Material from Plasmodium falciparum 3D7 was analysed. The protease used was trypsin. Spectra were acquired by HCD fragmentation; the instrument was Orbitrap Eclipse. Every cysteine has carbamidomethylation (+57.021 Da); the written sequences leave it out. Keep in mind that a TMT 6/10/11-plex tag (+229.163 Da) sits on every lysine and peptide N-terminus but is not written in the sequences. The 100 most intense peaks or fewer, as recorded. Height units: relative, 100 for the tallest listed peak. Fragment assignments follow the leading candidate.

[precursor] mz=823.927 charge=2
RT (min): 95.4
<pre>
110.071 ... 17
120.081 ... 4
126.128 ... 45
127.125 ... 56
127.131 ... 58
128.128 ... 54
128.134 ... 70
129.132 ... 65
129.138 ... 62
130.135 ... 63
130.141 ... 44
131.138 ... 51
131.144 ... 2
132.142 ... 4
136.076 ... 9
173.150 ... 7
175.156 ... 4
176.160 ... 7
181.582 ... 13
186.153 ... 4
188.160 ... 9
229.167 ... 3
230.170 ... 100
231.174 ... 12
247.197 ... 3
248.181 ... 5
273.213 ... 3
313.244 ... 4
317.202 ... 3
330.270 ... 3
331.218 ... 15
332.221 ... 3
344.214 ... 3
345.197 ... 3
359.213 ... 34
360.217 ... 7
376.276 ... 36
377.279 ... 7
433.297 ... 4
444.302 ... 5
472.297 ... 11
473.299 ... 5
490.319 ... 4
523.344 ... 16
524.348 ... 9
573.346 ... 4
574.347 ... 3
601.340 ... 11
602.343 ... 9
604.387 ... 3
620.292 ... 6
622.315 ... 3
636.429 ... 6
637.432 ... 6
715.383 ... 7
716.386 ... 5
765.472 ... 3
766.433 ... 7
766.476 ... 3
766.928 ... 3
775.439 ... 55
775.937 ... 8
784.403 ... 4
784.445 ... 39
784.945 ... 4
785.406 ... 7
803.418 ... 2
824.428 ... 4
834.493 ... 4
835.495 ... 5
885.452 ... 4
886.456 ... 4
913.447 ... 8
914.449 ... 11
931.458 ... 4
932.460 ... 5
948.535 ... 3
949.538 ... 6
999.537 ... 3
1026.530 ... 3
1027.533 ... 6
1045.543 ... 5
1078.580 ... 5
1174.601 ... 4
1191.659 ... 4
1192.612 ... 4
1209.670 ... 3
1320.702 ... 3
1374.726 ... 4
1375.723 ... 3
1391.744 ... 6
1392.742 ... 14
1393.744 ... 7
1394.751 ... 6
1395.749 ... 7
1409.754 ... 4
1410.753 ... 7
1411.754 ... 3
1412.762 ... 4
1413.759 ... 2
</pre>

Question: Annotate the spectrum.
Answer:
m/z 376.276: y1+ +K
m/z 523.344: y2+ +F
m/z 636.429: y3+ +I
m/z 765.472: y4+ +E
m/z 359.213: b1+ +E
m/z 472.297: b2+ +L
m/z 601.340: b3+ +E
m/z 715.383: b4+ +N
m/z 834.493: y5-H3PO4+
m/z 948.535: y6-H3PO4+
m/z 784.403: b5-H3PO4+
m/z 913.447: b6-H3PO4+
m/z 1026.530: b7-H3PO4+
m/z 331.218: a1+
m/z 444.302: a2+
m/z 573.346: a3+
m/z 120.081: F immonium
m/z 230.170: intact tag
m/z 126.128: reporter
m/z 127.125: reporter
m/z 127.131: reporter
m/z 128.128: reporter
m/z 128.134: reporter
m/z 129.132: reporter
m/z 129.138: reporter
m/z 130.135: reporter
m/z 130.141: reporter
m/z 131.138: reporter
m/z 131.144: reporter
m/z 132.142: reporter 13C
m/z 231.174: intact tag 13C
m/z 332.221: a1+ 13C
m/z 360.217: b1+ 13C
m/z 377.279: y1+ 13C
m/z 473.299: b2+ 13C
m/z 524.348: y2+ 13C
m/z 574.347: a3+ 13C
m/z 716.386: b4+ 13C

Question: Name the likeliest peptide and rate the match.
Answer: ELENS(+79.97)EIFK
Chance of being right: 99%

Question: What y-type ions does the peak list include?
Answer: y1, y2, y3 and y4.